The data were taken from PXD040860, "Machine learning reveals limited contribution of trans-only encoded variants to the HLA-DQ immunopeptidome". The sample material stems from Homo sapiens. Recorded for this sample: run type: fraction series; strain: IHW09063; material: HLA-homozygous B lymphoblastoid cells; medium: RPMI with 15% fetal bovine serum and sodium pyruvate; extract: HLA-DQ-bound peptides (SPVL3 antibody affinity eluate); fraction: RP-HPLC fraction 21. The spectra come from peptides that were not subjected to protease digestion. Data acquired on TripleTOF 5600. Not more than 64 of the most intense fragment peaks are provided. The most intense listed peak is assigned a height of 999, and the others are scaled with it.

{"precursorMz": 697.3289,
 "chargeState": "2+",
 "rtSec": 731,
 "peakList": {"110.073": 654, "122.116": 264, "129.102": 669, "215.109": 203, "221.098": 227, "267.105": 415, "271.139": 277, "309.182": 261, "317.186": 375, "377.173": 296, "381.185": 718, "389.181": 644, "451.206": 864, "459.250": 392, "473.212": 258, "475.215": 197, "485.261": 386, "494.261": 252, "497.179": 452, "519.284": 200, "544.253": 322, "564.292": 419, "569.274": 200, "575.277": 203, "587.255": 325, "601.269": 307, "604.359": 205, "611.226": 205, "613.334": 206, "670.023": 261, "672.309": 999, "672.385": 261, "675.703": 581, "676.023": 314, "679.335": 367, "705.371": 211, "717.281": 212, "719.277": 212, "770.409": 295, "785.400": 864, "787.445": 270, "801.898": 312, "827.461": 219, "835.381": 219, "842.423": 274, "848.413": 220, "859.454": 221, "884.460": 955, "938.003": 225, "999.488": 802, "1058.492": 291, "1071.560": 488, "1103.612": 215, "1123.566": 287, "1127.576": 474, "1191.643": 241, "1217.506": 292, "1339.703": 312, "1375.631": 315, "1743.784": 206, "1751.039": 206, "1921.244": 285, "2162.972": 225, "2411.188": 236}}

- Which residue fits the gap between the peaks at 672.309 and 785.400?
  The match is leucine or isoleucine (L/I): gap 113.091, residue mass 113.084.

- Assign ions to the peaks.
  m/z 672.309: b7
m/z 884.460: b9
m/z 785.400: b8
m/z 999.488: b10
m/z 381.185: b4
m/z 110.073: H immonium
m/z 1127.576: b11
m/z 564.292: b11^2+
m/z 267.105: y2
m/z 544.253: b5
m/z 601.269: b6
m/z 473.212: ATHY internal

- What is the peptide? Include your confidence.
  AATHYGAIVDQM[Oxidation]T 0.99

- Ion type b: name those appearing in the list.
  b4, b5, b6, b7, b8, b9, b10 and b11.

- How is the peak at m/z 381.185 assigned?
  You are looking at b4 at m/z 381.185, which corresponds to the first 4 residues (AATH), charge 1+.

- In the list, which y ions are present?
  y2.